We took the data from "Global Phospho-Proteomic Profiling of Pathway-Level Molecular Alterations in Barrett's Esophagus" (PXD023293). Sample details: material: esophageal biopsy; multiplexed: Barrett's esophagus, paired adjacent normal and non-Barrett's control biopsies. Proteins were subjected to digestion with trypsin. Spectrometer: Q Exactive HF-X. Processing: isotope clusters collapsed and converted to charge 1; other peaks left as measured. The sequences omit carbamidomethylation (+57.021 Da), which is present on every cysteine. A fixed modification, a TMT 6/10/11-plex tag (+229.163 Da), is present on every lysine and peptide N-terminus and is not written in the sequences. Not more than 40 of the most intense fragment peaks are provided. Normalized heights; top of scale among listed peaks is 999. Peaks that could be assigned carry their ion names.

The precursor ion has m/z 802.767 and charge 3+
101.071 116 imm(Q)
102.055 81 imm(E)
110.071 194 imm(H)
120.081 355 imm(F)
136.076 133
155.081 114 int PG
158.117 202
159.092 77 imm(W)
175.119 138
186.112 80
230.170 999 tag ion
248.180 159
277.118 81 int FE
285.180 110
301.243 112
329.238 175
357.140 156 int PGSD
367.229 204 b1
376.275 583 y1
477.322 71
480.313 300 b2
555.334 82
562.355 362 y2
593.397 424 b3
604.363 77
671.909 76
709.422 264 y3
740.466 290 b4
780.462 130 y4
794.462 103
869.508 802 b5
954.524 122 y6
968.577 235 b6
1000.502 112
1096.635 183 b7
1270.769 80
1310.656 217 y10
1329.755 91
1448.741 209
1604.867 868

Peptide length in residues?
It has 17 residues.

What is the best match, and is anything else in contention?
HLLFEVQPGSDSSAFWK - confident

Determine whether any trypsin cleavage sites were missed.
Count: 0.

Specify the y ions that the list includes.
y1, y2, y3, y4, y6 and y10.

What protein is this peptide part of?
RING finger protein 141 (RNF141, Q8WVD5), residues 59 to 75.

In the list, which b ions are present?
b1, b2, b3, b4, b5, b6 and b7.